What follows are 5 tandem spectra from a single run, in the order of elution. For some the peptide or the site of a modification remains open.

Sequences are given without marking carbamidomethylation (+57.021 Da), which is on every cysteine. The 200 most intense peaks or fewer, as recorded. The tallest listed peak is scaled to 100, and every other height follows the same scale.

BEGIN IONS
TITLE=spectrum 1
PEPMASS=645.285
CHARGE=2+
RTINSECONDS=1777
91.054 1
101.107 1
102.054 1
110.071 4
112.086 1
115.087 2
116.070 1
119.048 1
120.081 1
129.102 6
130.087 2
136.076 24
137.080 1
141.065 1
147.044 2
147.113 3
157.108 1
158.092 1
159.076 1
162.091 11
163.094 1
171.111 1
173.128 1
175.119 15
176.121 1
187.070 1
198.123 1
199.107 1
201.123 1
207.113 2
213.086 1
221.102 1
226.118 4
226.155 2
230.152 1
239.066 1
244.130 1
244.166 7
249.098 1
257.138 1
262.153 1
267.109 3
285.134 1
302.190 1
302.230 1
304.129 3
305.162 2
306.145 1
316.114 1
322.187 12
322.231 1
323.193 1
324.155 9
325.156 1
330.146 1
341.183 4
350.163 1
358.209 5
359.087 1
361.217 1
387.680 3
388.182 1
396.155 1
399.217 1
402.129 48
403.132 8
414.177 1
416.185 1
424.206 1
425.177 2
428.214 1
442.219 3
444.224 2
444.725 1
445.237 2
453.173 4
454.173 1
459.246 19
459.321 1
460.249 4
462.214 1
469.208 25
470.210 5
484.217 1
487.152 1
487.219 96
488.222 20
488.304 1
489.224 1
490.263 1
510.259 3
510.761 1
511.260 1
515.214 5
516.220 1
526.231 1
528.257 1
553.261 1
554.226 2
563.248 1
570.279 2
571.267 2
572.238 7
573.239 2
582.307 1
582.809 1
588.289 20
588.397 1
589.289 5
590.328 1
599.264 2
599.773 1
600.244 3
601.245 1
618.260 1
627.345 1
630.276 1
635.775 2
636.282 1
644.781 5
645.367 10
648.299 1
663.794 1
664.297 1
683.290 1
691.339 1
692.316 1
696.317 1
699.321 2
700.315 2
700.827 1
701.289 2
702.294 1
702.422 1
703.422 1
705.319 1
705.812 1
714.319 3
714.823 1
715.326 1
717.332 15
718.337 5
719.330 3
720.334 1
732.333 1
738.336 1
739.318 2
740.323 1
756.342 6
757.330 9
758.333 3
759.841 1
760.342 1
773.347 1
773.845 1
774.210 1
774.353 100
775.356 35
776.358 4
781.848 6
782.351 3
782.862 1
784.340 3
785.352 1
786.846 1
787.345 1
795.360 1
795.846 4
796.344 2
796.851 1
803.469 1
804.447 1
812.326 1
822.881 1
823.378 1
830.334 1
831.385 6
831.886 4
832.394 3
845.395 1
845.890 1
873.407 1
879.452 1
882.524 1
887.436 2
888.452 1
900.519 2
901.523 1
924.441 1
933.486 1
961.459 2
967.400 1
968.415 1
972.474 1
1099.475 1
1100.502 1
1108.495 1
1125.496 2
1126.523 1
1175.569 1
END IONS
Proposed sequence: no peptide assigned

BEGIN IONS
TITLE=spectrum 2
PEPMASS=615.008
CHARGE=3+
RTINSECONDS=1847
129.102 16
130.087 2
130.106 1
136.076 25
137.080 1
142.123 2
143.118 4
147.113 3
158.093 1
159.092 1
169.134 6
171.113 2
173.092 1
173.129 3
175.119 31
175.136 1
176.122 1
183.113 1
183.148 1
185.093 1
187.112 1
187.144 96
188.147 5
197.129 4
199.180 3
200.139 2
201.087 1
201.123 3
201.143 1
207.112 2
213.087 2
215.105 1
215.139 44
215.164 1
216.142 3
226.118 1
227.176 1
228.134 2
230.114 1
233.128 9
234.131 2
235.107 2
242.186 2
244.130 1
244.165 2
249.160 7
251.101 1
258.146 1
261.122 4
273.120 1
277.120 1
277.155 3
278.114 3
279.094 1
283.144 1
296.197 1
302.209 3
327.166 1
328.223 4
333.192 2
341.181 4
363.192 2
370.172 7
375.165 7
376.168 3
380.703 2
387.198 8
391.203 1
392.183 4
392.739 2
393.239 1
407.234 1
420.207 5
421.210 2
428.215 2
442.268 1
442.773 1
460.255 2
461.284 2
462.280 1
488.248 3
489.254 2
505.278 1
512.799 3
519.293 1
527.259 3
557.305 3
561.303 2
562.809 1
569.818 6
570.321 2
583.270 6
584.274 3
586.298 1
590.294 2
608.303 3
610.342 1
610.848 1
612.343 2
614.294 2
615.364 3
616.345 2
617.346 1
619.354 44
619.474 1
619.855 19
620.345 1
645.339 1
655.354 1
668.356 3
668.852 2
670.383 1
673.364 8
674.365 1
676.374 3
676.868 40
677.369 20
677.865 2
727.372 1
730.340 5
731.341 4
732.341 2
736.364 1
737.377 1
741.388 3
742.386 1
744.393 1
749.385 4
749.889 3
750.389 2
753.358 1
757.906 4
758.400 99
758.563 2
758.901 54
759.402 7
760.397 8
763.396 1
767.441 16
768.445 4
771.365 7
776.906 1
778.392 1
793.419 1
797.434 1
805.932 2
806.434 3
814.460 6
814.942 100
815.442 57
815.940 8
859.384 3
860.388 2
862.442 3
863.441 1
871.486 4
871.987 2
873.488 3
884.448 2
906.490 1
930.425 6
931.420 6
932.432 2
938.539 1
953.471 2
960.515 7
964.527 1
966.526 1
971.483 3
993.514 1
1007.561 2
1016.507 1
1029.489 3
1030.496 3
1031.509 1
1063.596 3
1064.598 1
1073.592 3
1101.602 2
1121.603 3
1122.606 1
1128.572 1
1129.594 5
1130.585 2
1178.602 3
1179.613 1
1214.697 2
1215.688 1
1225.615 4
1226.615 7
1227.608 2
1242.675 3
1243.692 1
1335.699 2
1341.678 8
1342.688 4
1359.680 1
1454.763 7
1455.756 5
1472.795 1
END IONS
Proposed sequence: TLIYDVNTRPLGIPDR
Est. probability: 75%
Not ruled out: n/a
Marked peaks: Imm-Y 136.076, Imm-Y iso1 137.080, internal LG-28 143.118, y1-17 158.093, internal LG 171.113, y1 175.119, y1 iso1 176.122, internal PD-28 185.093, a2 187.144, a2 iso1 188.147, b2-18 197.129, internal LI-28 199.180, internal PD 213.087, internal DV 215.105, b2 215.139, b2 iso1 216.142, internal LI 227.176, internal IY-28 249.160, y2-17 273.120, internal IY 277.155, b3 328.223, y3-17 370.172, y3 387.198, internal IYD 392.183, y8^2+ 462.280, y9^2+ 512.799, y5 557.305, y10-17^2+ 561.303, y10^2+ 569.818, y10^2+ iso1 570.321, y11^2+ 619.354, y11^2+ iso1 619.855, y12-17^2+ 668.356, y12-17^2+ iso1 668.852, y6 670.383, y12^2+ 676.868, y12^2+ iso1 677.369, y12^2+ iso2 677.865, y13^2+ 758.400, y13^2+ iso1 758.901, y13^2+ iso2 759.402, y7 767.441, y7 iso1 768.445, y14-18^2+ 805.932, y14-17^2+ 806.434, y14^2+ 814.942, y14^2+ iso1 815.442, y14^2+ iso2 815.940, y15^2+ 871.486, y15^2+ iso1 871.987, y9-17 1007.561, y10-17 1121.603, y10-17 iso1 1122.606, y12-17 1335.699

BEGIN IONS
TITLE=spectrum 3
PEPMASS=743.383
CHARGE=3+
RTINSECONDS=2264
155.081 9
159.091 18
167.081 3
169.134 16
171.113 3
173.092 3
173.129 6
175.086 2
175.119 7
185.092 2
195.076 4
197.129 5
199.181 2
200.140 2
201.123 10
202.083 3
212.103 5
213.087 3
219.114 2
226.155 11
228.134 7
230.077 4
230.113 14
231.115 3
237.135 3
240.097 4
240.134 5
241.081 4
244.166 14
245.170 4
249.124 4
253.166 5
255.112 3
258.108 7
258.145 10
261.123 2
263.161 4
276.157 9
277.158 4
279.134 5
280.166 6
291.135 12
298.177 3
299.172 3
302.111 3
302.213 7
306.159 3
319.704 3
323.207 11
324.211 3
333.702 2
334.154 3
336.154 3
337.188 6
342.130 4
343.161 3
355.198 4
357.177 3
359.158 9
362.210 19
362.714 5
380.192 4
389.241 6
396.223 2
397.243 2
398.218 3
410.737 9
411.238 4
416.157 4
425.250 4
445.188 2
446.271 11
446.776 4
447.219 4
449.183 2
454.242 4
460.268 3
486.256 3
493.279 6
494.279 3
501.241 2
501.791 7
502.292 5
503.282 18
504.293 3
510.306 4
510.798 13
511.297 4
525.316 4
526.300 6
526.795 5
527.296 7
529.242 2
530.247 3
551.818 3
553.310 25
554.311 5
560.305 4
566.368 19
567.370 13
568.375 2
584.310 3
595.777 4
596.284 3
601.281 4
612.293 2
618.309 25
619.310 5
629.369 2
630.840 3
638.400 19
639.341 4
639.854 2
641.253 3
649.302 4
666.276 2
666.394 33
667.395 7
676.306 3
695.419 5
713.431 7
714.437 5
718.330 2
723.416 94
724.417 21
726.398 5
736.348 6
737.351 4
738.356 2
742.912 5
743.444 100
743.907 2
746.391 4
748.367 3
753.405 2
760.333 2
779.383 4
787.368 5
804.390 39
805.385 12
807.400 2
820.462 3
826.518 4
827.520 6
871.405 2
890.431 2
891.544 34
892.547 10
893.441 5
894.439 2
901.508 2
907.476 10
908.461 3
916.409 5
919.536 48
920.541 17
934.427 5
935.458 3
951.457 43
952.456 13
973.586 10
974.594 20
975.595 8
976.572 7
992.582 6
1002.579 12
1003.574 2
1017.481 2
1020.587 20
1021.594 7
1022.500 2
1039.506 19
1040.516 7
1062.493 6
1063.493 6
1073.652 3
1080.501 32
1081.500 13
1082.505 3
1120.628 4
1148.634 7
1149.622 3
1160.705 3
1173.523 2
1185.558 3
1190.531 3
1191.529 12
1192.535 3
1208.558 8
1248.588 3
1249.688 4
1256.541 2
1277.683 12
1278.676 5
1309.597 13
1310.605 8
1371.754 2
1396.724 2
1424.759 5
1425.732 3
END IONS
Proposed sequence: (+26)-LREQIGPVTQEFWDNLEK
Est. probability: 55%
Not ruled out: n/a
Marked peaks: internal GP 155.081, Imm-W 159.091, internal PV-28 169.134, internal IG 171.113, internal VT-28 173.129, internal PV 197.129, internal NL-28 200.140, internal VT 201.123, internal DN-28 202.083, internal TQ-18 212.103, internal NL 228.134, internal DN 230.077, internal TQ 230.113, internal TQ iso1 231.115, internal EQ-18 240.097, internal EQ 258.108, y2-18 258.145, y2 276.157, internal PVT-18 280.166, internal PVT 298.177, internal QIG 299.172, internal WD 302.111, internal FW-28 306.159, b5^2+ 333.702, internal FW 334.154, internal DNL 343.161, internal GPVT 355.198, internal NLE 357.177, internal TQE 359.158, b6^2+ 362.210, b6^2+ iso1 362.714, y3 389.241, internal QIGP 396.223, b7^2+ 410.737, b7^2+ iso1 411.238, internal WDN 416.157, b3 425.250, internal FWD 449.183, b8^2+ 460.268, y4-17 486.256, b9-18^2+ 501.791, b9-18^2+ iso1 502.292, y4 503.282, b9^2+ 510.798, b9^2+ iso1 511.297, a4 525.316, internal REQI 527.296, internal WDNL 529.242, b4 553.310, b4 iso1 554.311, y9-18^2+ 595.777, y9-18^2+ iso1 596.284, y5-17 601.281, y5 618.309, y5 iso1 619.310, b11-17^2+ 630.840, a5 638.400, b11^2+ 639.341, b5 666.394, b5 iso1 667.395, a6 695.419, b6 723.416, b6 iso1 724.417, y6-17 787.368, y6 804.390, b7 820.462, a8 891.544, a8 iso1 892.547, y15-18^2+ 893.441, b8 919.536, b8 iso1 920.541, y7-17 934.427, y7 951.457, y7 iso1 952.456, b9-18 1002.579, b9-18 iso1 1003.574, b9 1020.587, b9 iso1 1021.594, y8-18 1062.493, y8-18 iso1 1063.493, y8 1080.501, y8 iso1 1081.500, y8 iso2 1082.505, b10 1148.634, y9-17 1191.529, y9-17 iso1 1192.535, y9 1208.558, a11 1249.688, b11 1277.683, b11 iso1 1278.676, y10 1309.597, y10 iso1 1310.605, b12 1424.759

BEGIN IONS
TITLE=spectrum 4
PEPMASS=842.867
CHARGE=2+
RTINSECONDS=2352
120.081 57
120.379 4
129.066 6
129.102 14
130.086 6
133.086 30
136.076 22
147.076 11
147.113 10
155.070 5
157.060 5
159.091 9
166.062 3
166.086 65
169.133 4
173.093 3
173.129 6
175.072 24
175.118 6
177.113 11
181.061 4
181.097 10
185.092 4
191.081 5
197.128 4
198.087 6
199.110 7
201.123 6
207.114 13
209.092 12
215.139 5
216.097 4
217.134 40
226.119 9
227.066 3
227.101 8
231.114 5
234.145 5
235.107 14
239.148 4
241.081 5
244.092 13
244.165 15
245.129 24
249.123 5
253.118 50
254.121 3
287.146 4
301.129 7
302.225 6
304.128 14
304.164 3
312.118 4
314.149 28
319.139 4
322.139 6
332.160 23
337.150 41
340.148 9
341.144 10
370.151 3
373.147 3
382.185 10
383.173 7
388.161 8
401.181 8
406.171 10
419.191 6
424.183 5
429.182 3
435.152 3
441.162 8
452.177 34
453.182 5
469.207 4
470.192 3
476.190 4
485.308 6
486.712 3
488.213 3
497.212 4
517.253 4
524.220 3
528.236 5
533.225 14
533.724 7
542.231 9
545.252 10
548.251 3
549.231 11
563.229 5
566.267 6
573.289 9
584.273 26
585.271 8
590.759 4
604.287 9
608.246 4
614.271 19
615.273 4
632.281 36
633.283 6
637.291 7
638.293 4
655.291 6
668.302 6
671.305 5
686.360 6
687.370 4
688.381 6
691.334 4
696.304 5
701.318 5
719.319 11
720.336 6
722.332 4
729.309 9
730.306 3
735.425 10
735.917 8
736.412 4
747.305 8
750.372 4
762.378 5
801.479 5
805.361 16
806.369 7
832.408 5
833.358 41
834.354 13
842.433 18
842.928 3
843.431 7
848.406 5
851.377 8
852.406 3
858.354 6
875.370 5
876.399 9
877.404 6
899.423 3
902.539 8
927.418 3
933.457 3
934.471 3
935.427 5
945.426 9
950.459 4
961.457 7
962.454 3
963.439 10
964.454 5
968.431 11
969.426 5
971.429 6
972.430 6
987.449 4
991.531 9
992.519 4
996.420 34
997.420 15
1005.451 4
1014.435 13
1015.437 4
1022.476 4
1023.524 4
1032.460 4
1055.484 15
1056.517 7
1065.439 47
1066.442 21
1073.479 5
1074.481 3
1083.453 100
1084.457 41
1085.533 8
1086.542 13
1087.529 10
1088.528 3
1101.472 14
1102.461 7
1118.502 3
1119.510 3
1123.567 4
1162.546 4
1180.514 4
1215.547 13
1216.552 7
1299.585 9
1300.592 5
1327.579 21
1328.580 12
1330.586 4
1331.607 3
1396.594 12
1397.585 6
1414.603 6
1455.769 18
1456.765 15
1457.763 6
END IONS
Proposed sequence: EPQDPFHYSPFSSF
Est. probability: 99%
Not ruled out: n/a
Marked peaks: Imm-F 120.081, Imm-Y 136.076, internal SS-28 147.076, internal SS-18 157.060, y1 166.086, internal SS 175.072, internal SP 185.092, a2 199.110, b2-18 209.092, internal QD-28 216.097, internal PF-28 217.134, internal PQ 226.119, b2 227.101, y2-18 235.107, internal QD 244.092, internal PF 245.129, y2 253.118, y2 iso1 254.121, internal HY 301.129, internal SPF-18 314.149, y3-18 322.139, internal SPF 332.160, b3-18 337.150, y3 340.148, internal PQD 341.144, internal HYS-18 370.151, internal PFH 382.185, internal HYS 388.161, internal SPFS 419.191, b4-18 452.177, b4-18 iso1 453.182, y4-18 469.207, b4 470.192, internal QDPF 488.213, internal DPFH 497.212, b9-18^2+ 542.231, internal PFHY 545.252, b5-18 549.231, y5-18 566.267, y5 584.273, internal PQDPF 585.271, b10-18^2+ 590.759, internal PFHYS 632.281, internal PFHYS iso1 633.283, y6 671.305, b6-18 696.304, internal PQDPFH 722.332, b7-18 833.358, b7-18 iso1 834.354, b7 851.377, y8 971.429, y8 iso1 972.430, b8-18 996.420, b8-18 iso1 997.420, b8 1014.435, b8 iso1 1015.437, b9-18 1083.453, b9-18 iso1 1084.457, b9 1101.472, y9 1118.502, y9 iso1 1119.510, b10-18 1180.514, y10 1215.547, y10 iso1 1216.552, b11-18 1327.579, b11-18 iso1 1328.580, y11 1330.586, b12-18 1414.603

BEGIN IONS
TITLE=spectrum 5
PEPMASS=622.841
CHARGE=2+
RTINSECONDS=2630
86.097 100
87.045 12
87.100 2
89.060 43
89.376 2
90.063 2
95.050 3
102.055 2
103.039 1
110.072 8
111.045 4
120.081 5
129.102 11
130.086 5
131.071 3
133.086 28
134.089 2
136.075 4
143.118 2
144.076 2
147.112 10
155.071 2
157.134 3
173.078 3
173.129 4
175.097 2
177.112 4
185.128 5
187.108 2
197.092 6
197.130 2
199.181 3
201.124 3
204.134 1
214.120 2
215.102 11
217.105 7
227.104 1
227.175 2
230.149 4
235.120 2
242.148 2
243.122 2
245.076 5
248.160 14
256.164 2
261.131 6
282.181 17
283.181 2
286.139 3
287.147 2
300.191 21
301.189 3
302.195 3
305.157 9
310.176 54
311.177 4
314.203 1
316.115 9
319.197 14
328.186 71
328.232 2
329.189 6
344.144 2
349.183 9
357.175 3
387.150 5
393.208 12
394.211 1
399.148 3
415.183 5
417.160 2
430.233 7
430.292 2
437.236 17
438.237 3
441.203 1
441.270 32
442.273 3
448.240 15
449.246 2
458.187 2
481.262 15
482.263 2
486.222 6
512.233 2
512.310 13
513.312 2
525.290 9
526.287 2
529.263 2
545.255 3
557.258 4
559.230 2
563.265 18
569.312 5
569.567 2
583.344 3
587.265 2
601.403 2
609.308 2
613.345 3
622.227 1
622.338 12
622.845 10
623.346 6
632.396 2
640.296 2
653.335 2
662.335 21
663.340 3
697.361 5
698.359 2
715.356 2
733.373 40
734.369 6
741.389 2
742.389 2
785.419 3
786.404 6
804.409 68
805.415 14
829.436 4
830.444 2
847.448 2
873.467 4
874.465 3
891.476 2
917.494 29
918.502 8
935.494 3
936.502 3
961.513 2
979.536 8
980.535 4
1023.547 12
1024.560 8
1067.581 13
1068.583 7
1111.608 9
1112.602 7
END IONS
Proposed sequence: (fo)-VSLLAAVDEATK
Est. probability: 80%
Not ruled out: VS(fo)LLAAVDEATK, 10%
Marked peaks for the leading candidate: Imm-L/I 86.097, Imm-L/I iso1 87.100, Imm-E 102.055, y1-18 129.102, y1-17 130.086, y1 147.112, internal LA-28 157.134, internal SL-28 173.129, internal LA 185.128, a2 187.108, b2-18 197.092, internal LL-28 199.181, internal SL 201.124, b2 215.102, internal LL 227.175, y2-18 230.149, internal AAV 242.148, internal DE 245.076, y2 248.160, internal LAA 256.164, internal AVD 286.139, a3 300.191, y3-18 301.189, b3-18 310.176, b3-18 iso1 311.177, internal DEA 316.115, y3 319.197, b3 328.186, b3 iso1 329.189, internal VDE 344.144, internal AAVD 357.175, internal AVDE 415.183, internal DEAT 417.160, y4-18 430.233, b4 441.270, b4 iso1 442.273, y4 448.240, y4 iso1 449.246, b5 512.310, b5 iso1 513.312, y5-18 545.255, y5 563.265, b6 583.344, y6 662.335, y6 iso1 663.340, y7-18 715.356, y7 733.373, y8-18 786.404, y8 804.409, y8 iso1 805.415, y9 917.494, y9 iso1 918.502

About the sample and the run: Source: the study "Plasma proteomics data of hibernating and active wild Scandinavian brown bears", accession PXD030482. The sample was taken from Ursus arctos arctos. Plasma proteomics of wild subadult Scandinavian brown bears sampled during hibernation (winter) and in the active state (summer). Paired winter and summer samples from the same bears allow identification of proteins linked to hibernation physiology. EDTA plasma denatured with deoxycholate, reduced, alkylated, 50K MWCO filtration, permeate trypsin digested, StageTip desalted; nanoLC (C18, 60 min gradient) Q Exactive HF, data-dependent top-20 HCD, positive mode. Experimental condition: material: blood plasma (EDTA); extract: 50K MWCO filter permeate. Digested with trypsin. Fragmentation was carried out by HCD, with Q Exactive HF as the instrument.